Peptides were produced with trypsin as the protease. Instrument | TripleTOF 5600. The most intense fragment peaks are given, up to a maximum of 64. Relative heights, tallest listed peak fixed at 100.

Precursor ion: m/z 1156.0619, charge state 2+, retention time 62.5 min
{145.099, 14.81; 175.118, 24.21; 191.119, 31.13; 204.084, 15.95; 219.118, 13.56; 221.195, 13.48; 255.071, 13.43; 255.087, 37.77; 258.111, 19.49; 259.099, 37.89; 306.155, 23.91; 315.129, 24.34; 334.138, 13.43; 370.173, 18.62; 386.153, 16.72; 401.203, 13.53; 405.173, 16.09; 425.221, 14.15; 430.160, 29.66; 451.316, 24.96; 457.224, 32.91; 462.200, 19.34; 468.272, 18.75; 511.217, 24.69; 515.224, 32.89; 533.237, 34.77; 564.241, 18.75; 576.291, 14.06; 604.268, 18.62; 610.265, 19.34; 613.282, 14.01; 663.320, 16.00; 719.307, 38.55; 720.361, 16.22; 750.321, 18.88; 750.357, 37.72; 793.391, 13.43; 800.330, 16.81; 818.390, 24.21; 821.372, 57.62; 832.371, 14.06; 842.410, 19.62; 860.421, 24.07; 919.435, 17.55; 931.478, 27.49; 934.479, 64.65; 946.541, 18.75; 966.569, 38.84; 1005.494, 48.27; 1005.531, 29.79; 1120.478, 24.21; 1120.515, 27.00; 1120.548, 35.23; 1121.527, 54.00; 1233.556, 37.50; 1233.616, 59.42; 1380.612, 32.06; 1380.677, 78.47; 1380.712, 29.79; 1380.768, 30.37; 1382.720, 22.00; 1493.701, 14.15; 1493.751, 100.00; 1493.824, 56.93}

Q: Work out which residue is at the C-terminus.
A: R, that is, arginine.

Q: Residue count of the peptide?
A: 22 residues.

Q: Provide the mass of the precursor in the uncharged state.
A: 2310.109 Da, the result of (m/z minus 1.00728) times 2.

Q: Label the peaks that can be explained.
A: 1493.751: y13 | 1380.677: y12 | 934.479: y8 | 1233.616: y11 | 821.372: y7 | 1005.494: y9 | 719.307: b8 | 750.357: y6 | 1120.548: y21(2+) | 533.237: b6 | 515.224: b6-H2O | 191.119: a2 | 1120.515: y10 | 315.129: int. ADAG | 175.118: y1 | 306.155: y2 | 564.241: y4 | 604.268: b7 | 405.173: b4 | 663.320: y5 | 334.138: int. FAD

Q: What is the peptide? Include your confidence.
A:
1. AFADAGADVLFIDALASVEEMR (99%)

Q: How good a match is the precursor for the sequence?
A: Taking 1156.0674 as the calculated m/z, the error equals -4.7 ppm.